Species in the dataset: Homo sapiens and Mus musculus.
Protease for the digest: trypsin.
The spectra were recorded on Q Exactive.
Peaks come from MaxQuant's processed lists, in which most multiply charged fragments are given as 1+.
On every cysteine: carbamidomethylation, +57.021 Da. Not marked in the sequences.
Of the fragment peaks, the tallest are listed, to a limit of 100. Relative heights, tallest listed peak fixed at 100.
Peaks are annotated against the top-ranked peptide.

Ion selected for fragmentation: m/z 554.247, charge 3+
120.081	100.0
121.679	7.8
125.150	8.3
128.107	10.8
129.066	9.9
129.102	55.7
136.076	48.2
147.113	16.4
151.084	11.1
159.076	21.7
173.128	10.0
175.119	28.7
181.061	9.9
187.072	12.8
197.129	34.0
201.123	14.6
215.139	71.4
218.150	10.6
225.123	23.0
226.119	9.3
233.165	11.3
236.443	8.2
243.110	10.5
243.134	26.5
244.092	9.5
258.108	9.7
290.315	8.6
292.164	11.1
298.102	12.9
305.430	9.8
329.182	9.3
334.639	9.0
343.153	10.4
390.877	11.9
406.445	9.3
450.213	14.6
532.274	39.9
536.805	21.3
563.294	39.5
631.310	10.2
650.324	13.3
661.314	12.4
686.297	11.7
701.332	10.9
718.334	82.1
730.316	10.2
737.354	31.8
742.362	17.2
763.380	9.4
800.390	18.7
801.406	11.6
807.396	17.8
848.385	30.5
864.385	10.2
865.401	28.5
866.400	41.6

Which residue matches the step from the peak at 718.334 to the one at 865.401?
For a gap of 147.067, the match is phenylalanine (F), with residue mass 147.068.

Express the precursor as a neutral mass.
Neutral mass: 1659.719 Da; formula: (m/z − 1.00728) × 3.

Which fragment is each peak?
y1 +K = 147.113, y2 +A = 218.150, y5 +GEQ = 532.274, y6 +E = 661.314, y7 +G = 718.334, y8 +F = 865.401, b2 +YK = 292.164, b5++ +DM[+15.9949]N = 334.639, y1-H2O = 129.102, y2-NH3 = 201.123, y3-NH3 = 329.182, y8-NH3 = 848.385, internal GEG = 244.092, imm F = 120.081, imm Y = 136.076

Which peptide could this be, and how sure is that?
YKDM[+15.9949]NQFGEGEQAK
Confidence: 99%

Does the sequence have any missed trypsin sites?
Yes; the enzyme missed 1, after K2.